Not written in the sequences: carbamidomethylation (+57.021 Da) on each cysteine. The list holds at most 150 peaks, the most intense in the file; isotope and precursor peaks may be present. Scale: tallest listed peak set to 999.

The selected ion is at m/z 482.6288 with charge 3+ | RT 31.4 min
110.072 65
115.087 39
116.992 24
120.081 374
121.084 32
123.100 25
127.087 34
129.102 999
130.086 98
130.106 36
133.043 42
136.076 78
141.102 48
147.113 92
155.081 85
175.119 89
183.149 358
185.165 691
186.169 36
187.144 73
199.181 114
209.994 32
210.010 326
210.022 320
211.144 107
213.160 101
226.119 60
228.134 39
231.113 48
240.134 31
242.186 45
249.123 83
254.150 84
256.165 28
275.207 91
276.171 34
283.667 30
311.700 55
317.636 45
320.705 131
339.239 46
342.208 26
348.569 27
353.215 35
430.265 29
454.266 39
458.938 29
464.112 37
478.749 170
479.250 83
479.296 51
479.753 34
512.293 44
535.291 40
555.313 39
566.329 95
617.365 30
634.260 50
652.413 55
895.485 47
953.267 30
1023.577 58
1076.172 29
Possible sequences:
1. LVPLKDTISGFKK, near certain, 99%
Mass error: -0.5 ppm
Backbone bonds with an ion: 7 of 12
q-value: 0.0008
Precursor neutral mass: 1444.865 Da
Fragment matches: 120.081: imm(F) | 121.084: imm(F) 13C | 129.102: y1-H2O | 130.086: y1-NH3 | 130.106: y1-H2O 13C | 147.113: y1 | 185.165: a2 | 186.169: a2 13C | 213.160: b2 | 275.207: y2 | 283.667: y5^2 | 339.239: PLK internal | 454.266: PLKD internal | 479.296: y4 | 512.293: y9^2 | 555.313: PLKDT internal | 566.329: y5 | 617.365: y11^2 | 895.485: y8 | 1023.577: y9

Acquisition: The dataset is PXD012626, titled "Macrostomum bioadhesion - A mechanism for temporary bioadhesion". Sample origin: Macrostomum lignano. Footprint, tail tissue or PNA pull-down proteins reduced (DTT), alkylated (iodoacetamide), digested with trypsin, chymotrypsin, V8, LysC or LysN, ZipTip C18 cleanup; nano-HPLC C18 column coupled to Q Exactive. The digest was prepared with trypsin. Instrument: Q Exactive (fragmentation by HCD).